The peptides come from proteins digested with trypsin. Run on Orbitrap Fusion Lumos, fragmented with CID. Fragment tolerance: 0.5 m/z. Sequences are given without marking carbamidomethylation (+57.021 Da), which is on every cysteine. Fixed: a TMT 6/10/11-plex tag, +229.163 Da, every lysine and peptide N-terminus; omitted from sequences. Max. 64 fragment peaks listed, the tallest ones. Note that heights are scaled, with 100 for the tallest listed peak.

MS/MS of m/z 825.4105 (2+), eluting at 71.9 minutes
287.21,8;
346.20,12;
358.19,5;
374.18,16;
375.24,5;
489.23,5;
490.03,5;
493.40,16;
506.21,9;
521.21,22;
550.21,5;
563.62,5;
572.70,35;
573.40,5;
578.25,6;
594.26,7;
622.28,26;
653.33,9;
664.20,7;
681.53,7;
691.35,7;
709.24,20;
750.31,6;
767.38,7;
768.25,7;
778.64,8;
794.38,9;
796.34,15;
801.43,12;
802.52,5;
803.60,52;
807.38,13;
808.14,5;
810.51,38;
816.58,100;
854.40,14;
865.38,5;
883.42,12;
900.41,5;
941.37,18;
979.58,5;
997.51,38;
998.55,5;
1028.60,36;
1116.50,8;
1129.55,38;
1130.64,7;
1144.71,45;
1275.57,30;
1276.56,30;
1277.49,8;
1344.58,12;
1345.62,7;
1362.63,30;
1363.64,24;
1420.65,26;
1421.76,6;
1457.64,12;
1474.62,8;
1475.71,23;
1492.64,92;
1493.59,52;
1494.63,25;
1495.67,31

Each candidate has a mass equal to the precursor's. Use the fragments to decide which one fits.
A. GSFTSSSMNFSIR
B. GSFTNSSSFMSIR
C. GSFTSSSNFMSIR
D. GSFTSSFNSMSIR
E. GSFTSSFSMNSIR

C: GSFTSSSNFMSIR. Matches (b and y ions) = 18 for A, 16 for B, 21 for C, 18 for D and 17 for E.

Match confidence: confident
Fragment ions: 506.21 -> y4, 653.33 -> y5, 767.38 -> y6, 854.40 -> y7, 941.37 -> y8, 1028.60 -> y9, 1129.55 -> y10, 1276.56 -> y11, 1363.64 -> y12, 287.21 -> b1, 374.18 -> b2, 521.21 -> b3, 622.28 -> b4, 709.24 -> b5, 796.34 -> b6, 883.42 -> b7, 997.51 -> b8, 1144.71 -> b9, 1275.57 -> b10, 1362.63 -> b11, 1475.71 -> b12, 358.19 -> y3-NH3, 489.23 -> y4-NH3, 750.31 -> y6-NH3, 691.35 -> b5-H2O, 865.38 -> b7-H2O, 979.58 -> b8-H2O, 1344.58 -> b11-H2O, 1457.64 -> b12-H2O, 346.20 -> a2, 493.40 -> a3, 594.26 -> a4, 1116.50 -> a9, 816.58 -> precursor-H2O++, 998.55 -> b8 isotope, 1130.64 -> y10 isotope, 1277.49 -> y11 isotope